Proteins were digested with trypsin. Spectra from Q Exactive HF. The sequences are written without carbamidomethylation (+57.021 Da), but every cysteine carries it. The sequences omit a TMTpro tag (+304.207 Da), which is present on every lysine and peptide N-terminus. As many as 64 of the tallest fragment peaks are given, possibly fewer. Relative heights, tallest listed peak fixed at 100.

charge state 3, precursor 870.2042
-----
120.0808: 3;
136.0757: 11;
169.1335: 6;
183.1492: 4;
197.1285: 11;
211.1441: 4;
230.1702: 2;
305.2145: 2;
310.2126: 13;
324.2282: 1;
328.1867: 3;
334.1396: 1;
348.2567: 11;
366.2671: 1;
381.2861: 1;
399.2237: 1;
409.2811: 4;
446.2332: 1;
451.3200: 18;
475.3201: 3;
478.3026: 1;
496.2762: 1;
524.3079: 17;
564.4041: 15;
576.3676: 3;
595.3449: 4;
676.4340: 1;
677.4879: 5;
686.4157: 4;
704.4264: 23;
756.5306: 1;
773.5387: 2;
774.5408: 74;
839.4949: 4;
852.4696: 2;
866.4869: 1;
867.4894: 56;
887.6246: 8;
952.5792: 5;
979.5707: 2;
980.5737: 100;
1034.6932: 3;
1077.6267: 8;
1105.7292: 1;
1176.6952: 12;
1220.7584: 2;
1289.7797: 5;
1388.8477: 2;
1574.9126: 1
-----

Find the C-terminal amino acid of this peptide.
Residue: lysine (K).

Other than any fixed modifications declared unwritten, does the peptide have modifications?
Modifications to report: none.

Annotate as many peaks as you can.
[(451.3200, "y1"), (564.4041, "y2"), (677.4879, "y3"), (774.5408, "y4"), (887.6246, "y5"), (1034.6932, "y6"), (1105.7292, "y7"), (1220.7584, "y8"), (475.3201, "b2"), (576.3676, "b3"), (704.4264, "b4"), (867.4894, "b5"), (980.5737, "b6"), (1077.6267, "b7"), (1176.6952, "b8"), (1289.7797, "b9"), (1388.8477, "b10"), (1574.9126, "b12"), (756.5306, "y4-H2O"), (686.4157, "b4-H2O"), (676.4340, "a4"), (839.4949, "a5"), (952.5792, "a6"), (169.1335, "internal-PV-CO"), (183.1492, "internal-IP-CO"), (197.1285, "internal-PV"), (211.1441, "internal-IP"), (310.2126, "internal-IPV"), (324.2282, "internal-LPL"), (328.1867, "internal-LVD"), (334.1396, "internal-DAF"), (399.2237, "internal-LVDA"), (409.2811, "internal-PVLV"), (524.3079, "internal-PVLVD"), (595.3449, "internal-PVLVDA"), (120.0808, "Imm-F"), (136.0757, "Imm-Y"), (305.2145, "tag ion")]

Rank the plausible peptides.
GLTQYIPVLVDAFLPLLK 99%

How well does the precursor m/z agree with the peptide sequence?
Referenced to the computed m/z of 870.2040, the error is +0.3 ppm.